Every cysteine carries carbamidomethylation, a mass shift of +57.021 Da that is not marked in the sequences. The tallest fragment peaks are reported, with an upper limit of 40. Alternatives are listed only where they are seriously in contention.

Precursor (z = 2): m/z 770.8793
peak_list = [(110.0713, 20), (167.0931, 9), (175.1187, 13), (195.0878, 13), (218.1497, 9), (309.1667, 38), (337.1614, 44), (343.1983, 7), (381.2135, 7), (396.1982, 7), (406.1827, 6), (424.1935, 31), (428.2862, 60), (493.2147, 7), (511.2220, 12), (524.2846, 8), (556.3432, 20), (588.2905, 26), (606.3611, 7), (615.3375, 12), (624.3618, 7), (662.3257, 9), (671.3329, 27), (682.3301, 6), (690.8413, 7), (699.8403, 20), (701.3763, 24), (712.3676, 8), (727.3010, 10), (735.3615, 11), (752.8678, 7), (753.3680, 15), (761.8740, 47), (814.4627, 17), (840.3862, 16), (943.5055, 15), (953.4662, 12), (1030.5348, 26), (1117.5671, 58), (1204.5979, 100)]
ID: AAGHSSSEIICGPVR
Probability correct: 99%
Alternatives: none
Mods: only the fixed ones | Calculated mass: 1539.7464 Da | Error: -1.5 ppm | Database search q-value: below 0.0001 | Measured neutral mass: 1539.744 Da
Ion assignments:
175.1187 y1 +R
588.2905 y5
701.3763 y6 +I
814.4627 y7 +I
943.5055 y8 +E
1030.5348 y9 +S
1117.5671 y10 +S
1204.5979 y11 +S
671.3329 y12^2+ +H
699.8403 y13^2+ +G
735.3615 y14^2+ +A
337.1614 b4
424.1935 b5 +S
511.2220 b6 +S
727.3010 b8 +SE
840.3862 b9 +I
953.4662 b10 +I
662.3257 y12-H2O^2+
690.8413 y13-H2O^2+
406.1827 b5-H2O
493.2147 b6-H2O
309.1667 a4
396.1982 a5
761.8740 prec-H2O^2+
167.0931 internal GH-CO
195.0878 internal GH
110.0713 Imm-H

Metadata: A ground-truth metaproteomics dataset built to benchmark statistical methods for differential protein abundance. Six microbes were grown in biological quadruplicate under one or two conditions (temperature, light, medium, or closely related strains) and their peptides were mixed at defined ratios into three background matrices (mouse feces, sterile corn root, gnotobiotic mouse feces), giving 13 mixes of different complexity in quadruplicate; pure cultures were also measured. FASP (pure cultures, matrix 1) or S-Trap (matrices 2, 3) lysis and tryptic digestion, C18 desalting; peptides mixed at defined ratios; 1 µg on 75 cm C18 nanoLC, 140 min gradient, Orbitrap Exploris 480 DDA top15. Peptides were produced with trypsin as the protease. For these measurements the instrument was Orbitrap Exploris 480 and fragmentation was done by HCD.